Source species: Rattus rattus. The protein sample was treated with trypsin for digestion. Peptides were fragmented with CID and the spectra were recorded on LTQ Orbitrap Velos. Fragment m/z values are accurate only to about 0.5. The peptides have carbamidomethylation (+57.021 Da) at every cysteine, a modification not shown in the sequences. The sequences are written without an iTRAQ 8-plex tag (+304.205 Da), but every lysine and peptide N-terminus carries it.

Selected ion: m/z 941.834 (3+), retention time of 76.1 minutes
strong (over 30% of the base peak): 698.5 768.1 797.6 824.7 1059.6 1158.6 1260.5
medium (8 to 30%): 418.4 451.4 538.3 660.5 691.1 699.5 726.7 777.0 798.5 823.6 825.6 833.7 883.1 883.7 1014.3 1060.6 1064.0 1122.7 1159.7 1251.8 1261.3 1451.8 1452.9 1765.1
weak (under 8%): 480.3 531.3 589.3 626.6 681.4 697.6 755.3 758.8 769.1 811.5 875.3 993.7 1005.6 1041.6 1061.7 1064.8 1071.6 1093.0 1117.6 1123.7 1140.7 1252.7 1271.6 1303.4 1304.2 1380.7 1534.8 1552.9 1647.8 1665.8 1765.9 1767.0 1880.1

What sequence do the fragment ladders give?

The precursor ion at m/z 941.834 carries charge 3+, so its neutral mass is 2822.480 Da.

y-ion series, C-terminus onward, starting at 19.018 (water plus a proton):
y1 451.4: +432.4 = K(+304.21)
y2 538.3: +86.9 = S
y3 698.5: +160.2 = C(+57.02)
y4 797.6: +99.1 = V
y6 1059.6: +262.0 = a gap, perhaps D + F, or D + M(+15.99), or M + M, or V + Y
y7 1158.6: +99.0 = V
y8 1271.6: +113.0 = L/I
The last y ion falls 1551.9 short of MH+, which corresponds to an unassigned stretch

b ladder, read from the N-terminal end, beginning with a proton (1.007):
b1 418.4: +417.4 = L/I with the terminal +304.21
b2 531.3: +112.9 = L/I
b3 660.5: +129.2 = E
b4 823.6: +163.1 = Y
b6 993.7: +170.1 = a gap, perhaps A + V, or G + L/I
b7 1122.7: +129.0 = E
b8 1251.8: +129.1 = E
b9 1380.7: +128.9 = E
b10 1451.8: +71.1 = A
b11 1552.9: +101.1 = T
b13 1765.1: +212.2 = a gap, perhaps D + P, or L/I + V
b14 1880.1: +115.0 = D

Given the precursor mass, the b ion at 1880.1 and the y ion at 797.6 break bonds that are 146.8 apart: F

These steps get as far as LLEY[170.1 Da]EEEATLVDFVCSK, leaving the gaps open. I and L are not distinguished.

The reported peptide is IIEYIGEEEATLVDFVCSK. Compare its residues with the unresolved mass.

Gap 170.1 -> IG (170.106)
Total: 2822.487 Da calculated, 2822.480 Da from the precursor.

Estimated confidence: 0.99
Marked peaks: y1 at 451.4; y2 at 538.3; y3 at 698.5; y4 at 797.6; y6 at 1059.6; y7 at 1158.6; y8 at 1271.6; b1 at 418.4; b2 at 531.3; b3 at 660.5; b4 at 823.6; b6 at 993.7; b7 at 1122.7; b8 at 1251.8; b9 at 1380.7; b9++ at 691.1; b10 at 1451.8; b10++ at 726.7; b11 at 1552.9; b11++ at 777.0; b12++ at 833.7; b13 at 1765.1; b13++ at 883.1; b14 at 1880.1; b15++ at 1014.3; b16++ at 1064.0; y3-NH3 at 681.4; y6-H2O at 1041.6; y7-H2O at 1140.7; b11-H2O at 1534.8; b11-H2O++ at 768.1; b12-H2O++ at 824.7; y3 M+1 at 699.5; y4 M+1 at 798.5; y6 M+1 at 1060.6; b7 M+1 at 1123.7; y7 M+1 at 1159.7; b8 M+1 at 1252.7; b10 M+1 at 1452.9; b13 M+1 at 1765.9